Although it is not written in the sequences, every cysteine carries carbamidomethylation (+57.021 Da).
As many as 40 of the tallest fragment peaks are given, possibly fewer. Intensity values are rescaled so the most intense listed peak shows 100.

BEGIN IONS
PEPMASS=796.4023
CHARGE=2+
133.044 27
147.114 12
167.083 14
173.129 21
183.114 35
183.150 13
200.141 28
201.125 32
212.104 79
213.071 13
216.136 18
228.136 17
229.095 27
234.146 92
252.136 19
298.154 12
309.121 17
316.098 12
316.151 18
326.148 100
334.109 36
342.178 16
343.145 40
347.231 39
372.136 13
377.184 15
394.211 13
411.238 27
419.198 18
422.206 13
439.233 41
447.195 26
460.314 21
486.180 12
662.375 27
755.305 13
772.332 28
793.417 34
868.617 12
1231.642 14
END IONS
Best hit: VTCPNNIMSDILSK
Est. probability: 99%
PTMs: only the fixed ones
Formula: C66H114N18O23S2
Calculated monoisotopic mass: 1590.7746 Da
Precursor error: +9.7 ppm
Bond coverage: 8 of 13
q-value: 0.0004
Neutral mass: 1590.790 Da
Identified fragments:
133.044 → imm. C(cam)
147.114 → y1
173.129 → a2
183.114 → b2-H2O
201.125 → b2
216.136 → y2-H2O
234.146 → y2
316.098 → int(MSD-H2O)
316.151 → int(SDI)
326.148 → int(PNN)
334.109 → int(MSD)
342.178 → int(NNI)
343.145 → b3-H2O
347.231 → y3
372.136 → int(CPN)
439.233 → int(PNNI)
447.195 → int(IMSD)
460.314 → y4
486.180 → int(CPNN)
662.375 → y6
793.417 → y7
1231.642 → y11

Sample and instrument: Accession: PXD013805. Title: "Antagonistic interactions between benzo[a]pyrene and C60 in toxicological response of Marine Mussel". The sample was taken from Mytilus galloprovincialis. Sample details: material: digestive gland. Digest: trypsin. Acquired on LTQ Orbitrap Velos.